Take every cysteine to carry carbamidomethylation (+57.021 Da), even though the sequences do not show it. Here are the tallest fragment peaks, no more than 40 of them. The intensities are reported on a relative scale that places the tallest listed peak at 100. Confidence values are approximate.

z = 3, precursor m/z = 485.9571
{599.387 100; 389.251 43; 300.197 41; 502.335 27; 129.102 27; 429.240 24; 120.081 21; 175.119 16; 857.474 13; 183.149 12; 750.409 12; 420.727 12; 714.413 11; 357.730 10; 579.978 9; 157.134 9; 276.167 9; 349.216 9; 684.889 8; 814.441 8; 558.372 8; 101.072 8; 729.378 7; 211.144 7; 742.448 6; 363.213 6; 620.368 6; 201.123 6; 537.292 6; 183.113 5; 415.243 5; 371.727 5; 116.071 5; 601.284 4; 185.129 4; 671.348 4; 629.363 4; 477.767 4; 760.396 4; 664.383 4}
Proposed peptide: KKKDELDPLLTR, confident
Modifications: none; Formula: C64H114N18O20; Calculated mass: 1454.8457 Da; Mass error: +2.6 ppm; Bond coverage: 9 of 11; From protein: Pre-mRNA-splicing factor CWC22 homolog (CWC22, Q9HCG8); Position in protein: 117-128; Protein's organism: Homo sapiens; Precursor neutral mass: 1454.849 Da; Stretches of unproven order: K3-E5
Fragment matches:
{599.387 100 <y(5)>; 389.251 43 <y(3)>; 300.197 41 <y(5)++>; 502.335 27 <y(4)>; 129.102 27 <b(2)++>; 429.240 24 <b(7)++>; 120.081 21 <n/a>; 175.119 16 <y(1)>; 857.474 13 <b(7)>; 183.149 12 <int. PL-CO>; 750.409 12 <n/a>; 420.727 12 <b(7)-NH3++>; 714.413 11 <y(6)>; 357.730 10 <n/a>; 579.978 9 <n/a>; 157.134 9 <n/a>; 276.167 9 <y(2)>; 349.216 9 <n/a>; 684.889 8 <n/a>; 814.441 8 <n/a>; 558.372 8 <n/a>; 101.072 8 <n/a>; 729.378 7 <n/a>; 211.144 7 <int. PL>; 742.448 6 <b(6)>; 363.213 6 <b(6)-NH3++>; 620.368 6 <n/a>; 201.123 6 <n/a>; 537.292 6 <n/a>; 183.113 5 <n/a>; 415.243 5 <n/a>; 371.727 5 <b(6)++>; 116.071 5 <n/a>; 601.284 4 <n/a>; 185.129 4 <n/a>; 671.348 4 <n/a>; 629.363 4 <b(5)>; 477.767 4 <b(8)++>; 760.396 4 <n/a>; 664.383 4 <y(11)++>}

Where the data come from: Sample: Homo sapiens. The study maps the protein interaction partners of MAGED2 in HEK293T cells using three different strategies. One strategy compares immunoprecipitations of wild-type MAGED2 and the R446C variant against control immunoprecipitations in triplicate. The sample: strain: HEK293T; material: cells; treatment: MAGED2 R446C bait; genotype: MAGED2 R446C. Enzyme: trypsin. Note that fragmentation was by HCD.